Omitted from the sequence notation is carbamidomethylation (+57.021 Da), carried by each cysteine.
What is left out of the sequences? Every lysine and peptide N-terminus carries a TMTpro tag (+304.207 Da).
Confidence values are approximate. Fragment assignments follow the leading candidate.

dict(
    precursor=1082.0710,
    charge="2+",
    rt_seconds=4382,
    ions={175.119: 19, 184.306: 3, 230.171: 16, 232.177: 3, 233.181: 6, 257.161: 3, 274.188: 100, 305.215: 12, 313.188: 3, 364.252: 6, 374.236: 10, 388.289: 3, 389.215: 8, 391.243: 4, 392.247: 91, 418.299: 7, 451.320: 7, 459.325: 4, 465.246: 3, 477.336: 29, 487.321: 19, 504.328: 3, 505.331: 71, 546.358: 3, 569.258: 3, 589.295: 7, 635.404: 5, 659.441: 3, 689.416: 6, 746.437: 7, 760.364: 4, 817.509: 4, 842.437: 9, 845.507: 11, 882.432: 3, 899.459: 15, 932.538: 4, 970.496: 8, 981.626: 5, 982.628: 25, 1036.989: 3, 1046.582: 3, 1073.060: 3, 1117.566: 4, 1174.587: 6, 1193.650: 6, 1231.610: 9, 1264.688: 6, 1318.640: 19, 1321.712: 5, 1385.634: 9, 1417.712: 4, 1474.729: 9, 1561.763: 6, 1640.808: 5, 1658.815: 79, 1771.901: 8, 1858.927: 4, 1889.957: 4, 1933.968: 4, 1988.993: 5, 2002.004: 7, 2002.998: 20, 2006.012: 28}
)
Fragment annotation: 175.119: y1 +R | 274.188: y2 +V | 389.215: y3 +D | 589.295: y5 +AE | 842.437: y8 +PGV | 899.459: y9 +G | 970.496: y10 +A | 1117.566: y11 +F | 1174.587: y12 +G | 1231.610: y13 +G | 1318.640: y14 +S | 1417.712: y15 +V | 1474.729: y16 +G | 1561.763: y17 +S | 1658.815: y18 +P | 1771.901: y19 +I | 392.247: b1 +S | 505.331: b2 +I | 689.416: b4 +PS | 746.437: b5 +G | 845.507: b6 +V | 932.538: b7 +S | 1046.582: b9 +GG | 1193.650: b10 +F | 1264.688: b11 +A | 1321.712: b12 +G | 1889.957: b18 | 257.161: y2-NH3 | 882.432: y9-NH3 | 1640.808: y18-H2O | 487.321: b2-H2O | 364.252: a1 | 477.336: a2 | 817.509: a6 | 1073.060: p-H2O++ | 569.258: int(PGVAED) | 305.215: cleaved tag
Proposed sequence: SIPSGVSGGFAGPGVAEDVR
Assignment confidence: 99%
Modified residues: only the fixed ones
Chemical formula: C88[13C]7H152N24[15N]2O31
Monoisotopic mass: 2162.1292 Da
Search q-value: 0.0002
From protein: Microtubule cross-linking factor 1 (MTCL1, Q9Y4B5)
Location: 284-303
Protein's organism: Homo sapiens
Order taken from the database: P13-V15, A16-E17

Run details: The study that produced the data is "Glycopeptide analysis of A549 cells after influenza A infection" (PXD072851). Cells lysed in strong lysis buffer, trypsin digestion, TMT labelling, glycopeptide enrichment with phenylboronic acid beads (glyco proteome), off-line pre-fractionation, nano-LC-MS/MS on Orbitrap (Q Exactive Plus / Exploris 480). Conditions of this sample: organism: Homo sapiens; influenza A virus; strain: A549; material: cells; fraction: F14. Cleaved with trypsin. Fragmentation type: HCD.